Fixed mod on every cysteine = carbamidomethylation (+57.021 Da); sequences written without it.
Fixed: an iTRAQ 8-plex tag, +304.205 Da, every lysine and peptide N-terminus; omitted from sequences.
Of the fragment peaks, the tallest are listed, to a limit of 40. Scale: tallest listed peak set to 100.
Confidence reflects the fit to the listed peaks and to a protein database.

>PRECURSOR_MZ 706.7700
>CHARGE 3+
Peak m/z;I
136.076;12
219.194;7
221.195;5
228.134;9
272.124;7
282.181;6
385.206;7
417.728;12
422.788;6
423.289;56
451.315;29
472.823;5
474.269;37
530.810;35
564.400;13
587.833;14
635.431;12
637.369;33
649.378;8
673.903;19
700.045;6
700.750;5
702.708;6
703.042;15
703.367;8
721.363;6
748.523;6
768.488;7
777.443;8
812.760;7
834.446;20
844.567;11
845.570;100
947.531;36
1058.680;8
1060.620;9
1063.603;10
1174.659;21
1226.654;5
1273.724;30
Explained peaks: 451.315 (y1), 564.400 (y2), 635.431 (y3), 748.523 (y4), 845.570 (y5), 423.289 (y5(2+)), 472.823 (y6(2+)), 1058.680 (y7), 721.363 (b4), 834.446 (b5), 947.531 (b6), 1060.620 (b7), 1174.659 (b8), 1273.724 (b9), 228.134 (int. IN), 282.181 (int. PLA)
Proposed peptide: AESEIIINVPLAIK 99%
Elemental formula: C83[13C]14H168N22[15N]2O27
Precursor mass error: -1.9 ppm
Specificity: one end was not made by the enzyme

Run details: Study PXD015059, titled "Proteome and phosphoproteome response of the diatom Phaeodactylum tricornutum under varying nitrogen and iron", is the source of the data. Species: Phaeodactylum tricornutum. Conditions of this sample: material: cells. Peptides were produced with trypsin as the protease. Mass spectrometer used: LTQ Orbitrap Velos.